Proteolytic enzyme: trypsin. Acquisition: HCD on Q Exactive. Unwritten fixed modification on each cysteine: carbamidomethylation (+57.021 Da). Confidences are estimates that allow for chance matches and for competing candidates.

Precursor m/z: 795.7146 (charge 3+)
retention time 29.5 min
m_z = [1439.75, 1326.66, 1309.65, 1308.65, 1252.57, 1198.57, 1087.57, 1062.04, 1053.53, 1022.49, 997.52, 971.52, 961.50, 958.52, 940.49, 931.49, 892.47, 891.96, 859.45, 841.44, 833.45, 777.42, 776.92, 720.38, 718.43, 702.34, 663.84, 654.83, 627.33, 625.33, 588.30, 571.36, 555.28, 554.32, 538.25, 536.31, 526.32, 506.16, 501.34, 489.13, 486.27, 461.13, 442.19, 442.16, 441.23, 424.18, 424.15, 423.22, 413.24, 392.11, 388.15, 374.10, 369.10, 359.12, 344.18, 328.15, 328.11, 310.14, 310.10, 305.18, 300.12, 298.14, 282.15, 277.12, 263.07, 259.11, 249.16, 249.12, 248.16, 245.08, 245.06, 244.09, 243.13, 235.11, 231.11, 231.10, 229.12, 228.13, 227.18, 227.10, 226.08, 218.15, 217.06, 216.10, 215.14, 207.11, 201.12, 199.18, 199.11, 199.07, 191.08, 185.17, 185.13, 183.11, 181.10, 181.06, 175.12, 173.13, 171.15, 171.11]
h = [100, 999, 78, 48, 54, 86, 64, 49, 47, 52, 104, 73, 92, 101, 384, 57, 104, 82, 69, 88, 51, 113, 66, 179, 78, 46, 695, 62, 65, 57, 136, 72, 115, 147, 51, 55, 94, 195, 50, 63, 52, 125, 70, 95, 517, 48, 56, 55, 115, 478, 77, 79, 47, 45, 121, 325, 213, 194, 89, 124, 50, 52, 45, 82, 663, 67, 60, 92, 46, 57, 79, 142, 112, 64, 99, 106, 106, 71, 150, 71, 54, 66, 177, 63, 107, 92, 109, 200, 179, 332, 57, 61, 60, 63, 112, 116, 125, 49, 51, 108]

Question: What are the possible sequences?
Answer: M[Oxidation]DENPTELIPEELRNPGEGTK
How sure: 0.99

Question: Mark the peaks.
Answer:
* 171.11 = internal-PT-28
* 181.10 = internal-PT-18
* 199.07 = b2-64
* 199.11 = internal-PT
* 199.18 = internal-LI-28
* 215.14 = internal-EL-28
* 216.10 = internal-EN-28
* 226.08 = internal-EN-18
* 227.10 = internal-PE
* 227.18 = internal-LI
* 231.10 = internal-TE
* 243.13 = internal-EL
* 244.09 = internal-EN
* 245.06 = b2-18
* 245.08 = internal-DE
* 248.16 = y2
* 263.07 = b2
* 305.18 = y3
* 310.14 = internal-PTE-18
* 328.11 = b3-64
* 328.15 = internal-PTE
* 344.18 = internal-TEL
* 359.12 = internal-DEN
* 374.10 = b3-18
* 392.11 = b3
* 441.23 = internal-PTEL
* 442.16 = b4-64
* 442.19 = internal-ENPT
* 486.27 = y9^2
* 489.13 = b4-17
* 506.16 = b4
* 554.32 = internal-PTELI
* 588.30 = y6
* 625.33 = internal-PEELR
* 654.83 = y12-18^2
* 663.84 = y12^2
* 702.34 = y7
* 720.38 = y13^2
* 776.92 = y14^2
* 777.42 = y14^2+i
* 841.44 = y15^2
* 891.96 = y16^2
* 892.47 = y16^2+i
* 931.49 = y17-18^2
* 940.49 = y17^2
* 971.52 = y9
* 997.52 = y18^2
* 1053.53 = y19-17^2
* 1062.04 = y19^2
* 1308.65 = y12-18
* 1309.65 = y12-17
* 1326.66 = y12
* 1439.75 = y13

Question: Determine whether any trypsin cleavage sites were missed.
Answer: 1, namely after R14.

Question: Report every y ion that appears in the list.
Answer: y2, y3, y6, y7, y9, y12, y13, y14, y15, y16, y17, y18 and y19.

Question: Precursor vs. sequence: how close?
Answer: By calculation the m/z is 795.7128, which means an error of +2.3 ppm.